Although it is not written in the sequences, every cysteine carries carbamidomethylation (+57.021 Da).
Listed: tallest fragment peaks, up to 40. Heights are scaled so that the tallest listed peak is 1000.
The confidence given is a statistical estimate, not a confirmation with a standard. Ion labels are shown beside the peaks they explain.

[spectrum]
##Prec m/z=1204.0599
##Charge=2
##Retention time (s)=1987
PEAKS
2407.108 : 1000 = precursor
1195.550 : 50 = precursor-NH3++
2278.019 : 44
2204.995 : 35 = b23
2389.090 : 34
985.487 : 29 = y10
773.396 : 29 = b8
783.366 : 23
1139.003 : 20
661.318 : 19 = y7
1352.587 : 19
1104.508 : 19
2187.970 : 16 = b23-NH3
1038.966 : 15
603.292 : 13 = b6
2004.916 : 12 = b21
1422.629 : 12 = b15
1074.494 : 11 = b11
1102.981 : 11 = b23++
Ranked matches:
1) AKGMNTAVGDEGGYAPNLGSNAEAL | 90%
Mods: none; Elemental formula: C100H159N29O38S; Calculated mass: 2406.1122 Da; Precursor mass error: -2.9 ppm; Share of listed intensity explained: 88%; Cleavages seen: 7 of 24; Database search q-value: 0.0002; Source protein: Enolase (eno, P0A6Q1); Neutral mass: 2406.105 Da

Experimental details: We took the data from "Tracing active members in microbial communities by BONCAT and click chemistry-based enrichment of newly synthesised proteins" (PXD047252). Organisms in this study: Saccharomyces cerevisiae and Escherichia coli str. K-12 substr. W3110. The enzyme used for digestion was trypsin. Acquisition instrument: Bruker Daltonics timsTOF series.